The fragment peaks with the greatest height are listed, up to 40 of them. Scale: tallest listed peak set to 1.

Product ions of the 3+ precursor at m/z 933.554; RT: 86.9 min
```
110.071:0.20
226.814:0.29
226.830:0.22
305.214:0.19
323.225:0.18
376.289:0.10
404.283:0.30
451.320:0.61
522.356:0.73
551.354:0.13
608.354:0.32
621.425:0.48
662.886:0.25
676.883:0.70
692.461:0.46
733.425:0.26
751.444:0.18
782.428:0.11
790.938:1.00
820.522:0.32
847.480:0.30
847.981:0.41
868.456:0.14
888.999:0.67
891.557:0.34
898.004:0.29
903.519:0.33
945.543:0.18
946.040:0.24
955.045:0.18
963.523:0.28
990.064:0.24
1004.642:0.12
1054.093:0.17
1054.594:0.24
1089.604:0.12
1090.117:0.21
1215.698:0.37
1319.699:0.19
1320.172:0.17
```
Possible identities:
  (+304.21)-ERVVDQLAHIDLTLAQAVAK(+304.21)	almost certain
Cleavages seen: 13 of 19 | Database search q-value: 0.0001 | Measured neutral mass: 2797.640 Da
Peak labels: immonium H at 110.07, tag ion at 305.21, y1 at 451.32, y2 at 522.36, b8²⁺ at 608.35, y3 at 621.43, b9²⁺ at 676.88, y4 at 692.46, b10²⁺ at 733.43, b11-NH3²⁺ at 782.43, b11²⁺ at 790.94, y5 at 820.52, b12²⁺ at 847.48, b12²⁺ 13C at 847.98, b13-H2O²⁺ at 889.00, y6 at 891.56, b13²⁺ at 898.00, b5 at 903.52, b14-H2O²⁺ at 945.54, b14-NH3²⁺ at 946.04, b15²⁺ at 990.06, y7 at 1004.64, b16²⁺ at 1054.09, b16²⁺ 13C at 1054.59, b17²⁺ at 1089.60, b8 at 1215.70

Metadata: The proteins had been digested by trypsin. Tandem mass spectra were obtained on Orbitrap Fusion Lumos.